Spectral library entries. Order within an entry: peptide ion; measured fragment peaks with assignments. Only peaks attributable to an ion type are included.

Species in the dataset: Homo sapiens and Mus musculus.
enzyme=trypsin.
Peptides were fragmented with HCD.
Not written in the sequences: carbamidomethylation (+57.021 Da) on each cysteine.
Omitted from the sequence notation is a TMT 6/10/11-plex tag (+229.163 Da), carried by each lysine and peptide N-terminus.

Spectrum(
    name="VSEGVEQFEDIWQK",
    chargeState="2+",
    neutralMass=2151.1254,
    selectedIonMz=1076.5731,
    Mz=np.array([120.081,159.091,230.169,258.108,274.103,301.243,329.238,376.275,388.276,392.144,416.270,487.309,504.334,517.317,545.313,602.334,673.404,690.412,701.400,802.450,803.493,830.444,918.524,958.502,1047.561,1048.568,1105.568,1106.565,1234.614,1235.611,1349.638,1350.640,1462.725,1463.726]),
    y=np.array([236,523,10000,251,217,2228,2664,3608,254,415,1301,565,2240,768,1617,1901,1271,2568,1639,317,1573,1829,539,1134,395,425,374,501,306,407,1687,2482,427,600]),
    label=["imm(F)","imm(W)","cleaved tag","internal-EQ","internal-SEG","a1","b1","y1","a2","internal-FED","b2","y2-17","y2","a3","b3","b4","a5","y3","b5","a6","y4","b6","y5","b7","y6","y6 iso1","b8","b8 iso1","b9","b9 iso1","b10","b10 iso1","b11","b11 iso1"]
)
Match confidence: almost certain

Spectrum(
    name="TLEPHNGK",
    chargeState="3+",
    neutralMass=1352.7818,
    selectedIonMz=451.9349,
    Mz=np.array([110.071,230.170,303.224,331.219,342.704,376.277,391.231,416.308,433.299,444.303,530.317,545.353,547.343,573.347,670.398,684.405]),
    y=np.array([7480,10000,672,3350,1359,3235,828,888,3884,3645,978,1682,5991,7007,1100,524]),
    label=["imm(H)","cleaved tag","a1","b1","y4^2","y1","y5^2","a2","y2","b2","y3-17","a3","y3","b3","b4","y4"]
)
Match confidence: almost certain